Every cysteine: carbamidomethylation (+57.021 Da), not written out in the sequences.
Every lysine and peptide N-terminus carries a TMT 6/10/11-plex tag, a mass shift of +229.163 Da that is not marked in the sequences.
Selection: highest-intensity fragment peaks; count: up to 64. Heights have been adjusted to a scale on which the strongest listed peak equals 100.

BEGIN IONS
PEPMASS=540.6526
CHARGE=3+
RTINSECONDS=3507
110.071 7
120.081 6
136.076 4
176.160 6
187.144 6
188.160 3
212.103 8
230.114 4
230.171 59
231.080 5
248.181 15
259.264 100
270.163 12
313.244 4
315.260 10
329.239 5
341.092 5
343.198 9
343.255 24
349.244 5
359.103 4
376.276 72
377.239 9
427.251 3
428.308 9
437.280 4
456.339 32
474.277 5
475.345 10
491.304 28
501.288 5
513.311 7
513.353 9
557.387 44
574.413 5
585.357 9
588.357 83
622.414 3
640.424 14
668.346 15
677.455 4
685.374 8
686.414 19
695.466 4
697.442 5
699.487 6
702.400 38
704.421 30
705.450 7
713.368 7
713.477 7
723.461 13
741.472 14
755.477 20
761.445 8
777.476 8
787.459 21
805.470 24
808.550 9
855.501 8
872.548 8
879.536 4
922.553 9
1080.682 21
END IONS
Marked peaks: 376.276 is y1 +K | 491.304 is y2 +D | 588.357 is y3 +P | 702.400 is y4 +N | 343.255 is b1 +I | 456.339 is b2 +L | 557.387 is b3 +T | 704.421 is b4 +M[Oxidation] | 805.470 is b5 +T | 474.277 is y2-NH3 | 685.374 is y4-NH3 | 640.424 is b4-CH4SO | 686.414 is b4-H2O | 741.472 is b5-CH4SO | 787.459 is b5-H2O | 315.260 is a1 | 777.476 is a5 | 212.103 is int(NP) | 230.171 is tag ion
Top hit: ILTM[Oxidation]TINPDK
Certainty: firm
Modifications: oxidation on M4
Formula: C66[13C]8H128N14[15N]2O21S
Monoisotopic mass: 1618.9370 Da
Intensity explained: 56%
Bonds covered: 9 of 9
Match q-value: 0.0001
From protein: Polyribonucleotide nucleotidyltransferase (pnp, P50849)
Position in protein: 556-565
Organism: Bacillus subtilis
Observed mass: 1618.936 Da
Residues whose order the peaks leave open: none

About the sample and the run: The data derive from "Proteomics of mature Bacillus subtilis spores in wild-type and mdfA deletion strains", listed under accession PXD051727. The specimen is from Bacillus subtilis PY79. Recorded for this sample: strain: PY79; material: mature spores; extract: high pH reversed-phase peptide fraction; fraction: 5. Digestion: trypsin. Mass spectrometer used: Orbitrap Fusion.